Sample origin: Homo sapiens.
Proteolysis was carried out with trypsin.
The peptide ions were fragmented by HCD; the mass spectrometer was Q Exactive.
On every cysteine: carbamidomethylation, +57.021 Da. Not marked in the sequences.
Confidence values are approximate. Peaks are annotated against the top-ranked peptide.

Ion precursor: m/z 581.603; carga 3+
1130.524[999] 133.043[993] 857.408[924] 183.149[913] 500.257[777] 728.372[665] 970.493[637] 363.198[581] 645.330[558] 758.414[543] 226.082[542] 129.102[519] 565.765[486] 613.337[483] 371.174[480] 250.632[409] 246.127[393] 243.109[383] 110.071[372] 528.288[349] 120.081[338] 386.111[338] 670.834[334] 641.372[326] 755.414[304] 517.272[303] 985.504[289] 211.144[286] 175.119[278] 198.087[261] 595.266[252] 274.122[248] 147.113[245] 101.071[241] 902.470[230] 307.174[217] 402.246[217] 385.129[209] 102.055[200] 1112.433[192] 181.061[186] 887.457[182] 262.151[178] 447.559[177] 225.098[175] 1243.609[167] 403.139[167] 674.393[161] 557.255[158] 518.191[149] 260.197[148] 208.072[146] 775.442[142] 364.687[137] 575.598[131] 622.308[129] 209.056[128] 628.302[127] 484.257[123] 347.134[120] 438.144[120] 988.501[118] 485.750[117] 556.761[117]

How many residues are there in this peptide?
Residue count: 14.

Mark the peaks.
101.071: a(1)+
102.055: imm. E
110.071: imm. H
133.043: imm. C(cam)
175.119: y(1)+
183.149: int. PI-CO
211.144: int. PI
225.098: b(2)-H2O+
226.082: b(2)-NH3+
243.109: b(2)+
246.127: int. IC-CO
250.632: y(4)++
262.151: y(2)+
274.122: int. IC
307.174: y(5)++
363.198: y(3)+
364.687: y(6)++
371.174: int. CPI
385.129: b(3)-H2O+
386.111: b(3)-NH3+
403.139: b(3)+
447.559: y(11)+++
484.257: int. PICL
485.750: y(8)++
500.257: y(4)+
518.191: int. CLED
556.761: y(9)-H2O++
557.255: y(9)-NH3++
565.765: y(9)++
575.598: precursor-H2O+++
595.266: b(5)-H2O+
613.337: y(5)+
622.308: y(10)++
670.834: y(11)++
728.372: y(6)+
857.408: y(7)+
970.493: y(8)+
1130.524: y(9)+
1243.609: y(10)+

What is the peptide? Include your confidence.
QNCPICLEDIHTSR
Probability: 99%